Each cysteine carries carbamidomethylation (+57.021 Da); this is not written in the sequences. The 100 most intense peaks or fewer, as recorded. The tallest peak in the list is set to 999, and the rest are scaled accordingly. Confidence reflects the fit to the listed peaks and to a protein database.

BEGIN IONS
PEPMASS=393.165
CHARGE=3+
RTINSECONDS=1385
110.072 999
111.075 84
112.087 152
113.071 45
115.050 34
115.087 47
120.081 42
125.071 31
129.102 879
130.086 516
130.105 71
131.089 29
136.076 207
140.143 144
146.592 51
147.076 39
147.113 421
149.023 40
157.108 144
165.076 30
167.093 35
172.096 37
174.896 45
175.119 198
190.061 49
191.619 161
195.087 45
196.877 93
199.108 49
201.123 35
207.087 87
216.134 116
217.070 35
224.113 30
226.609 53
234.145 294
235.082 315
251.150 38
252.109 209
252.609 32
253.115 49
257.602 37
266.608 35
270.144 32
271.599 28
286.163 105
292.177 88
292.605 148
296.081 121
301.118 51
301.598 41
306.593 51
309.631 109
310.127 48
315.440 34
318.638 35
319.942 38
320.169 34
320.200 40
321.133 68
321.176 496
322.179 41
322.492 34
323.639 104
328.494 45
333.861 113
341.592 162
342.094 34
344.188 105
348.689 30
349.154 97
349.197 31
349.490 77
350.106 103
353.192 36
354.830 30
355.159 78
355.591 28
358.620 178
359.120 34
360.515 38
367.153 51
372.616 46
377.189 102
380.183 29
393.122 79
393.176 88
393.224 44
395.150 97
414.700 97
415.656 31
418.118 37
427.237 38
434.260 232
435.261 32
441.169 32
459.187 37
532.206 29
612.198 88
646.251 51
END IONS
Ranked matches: {"NHS[+79.9663]MGHISSK": "99%"}
PTMs: phosphorylation on S3; Matched intensity: 52%; Bonds covered: 6 of 9; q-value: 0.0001; Stretches of unproven order: N1-H2, S3-G5
Interpreted peaks: 147.113 is y1 | 234.145 is y2 | 321.176 is y3 | 434.260 is y4 | 286.163 is y5^2 | 252.109 is b2 | 372.616 is b6^2 | 129.102 is y1-H2O | 130.086 is y1-NH3 | 216.134 is y2-H2O | 414.700 is y8-H3PO4^2 | 235.082 is b2-NH3 | 321.133 is b3-H3PO4 | 646.251 is b6-H3PO4 | 224.113 is a2 | 167.093 is GH-CO internal | 195.087 is GH internal | 201.123 is IS internal | 251.150 is HI internal | 110.072 is immonium H | 111.075 is immonium H 13C | 130.105 is y1-H2O 13C | 131.089 is y1-NH3 13C | 253.115 is b2 13C | 322.179 is y3 13C | 435.261 is y4 13C

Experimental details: The origin of the sample is Homo sapiens. The sample: health: multiple myeloma; strain: AMO-1; extract: phosphopeptide enrichment (Fe3+-IMAC). Proteins were cut into peptides with trypsin. MS instrument: Q Exactive Plus | fragmentation: HCD.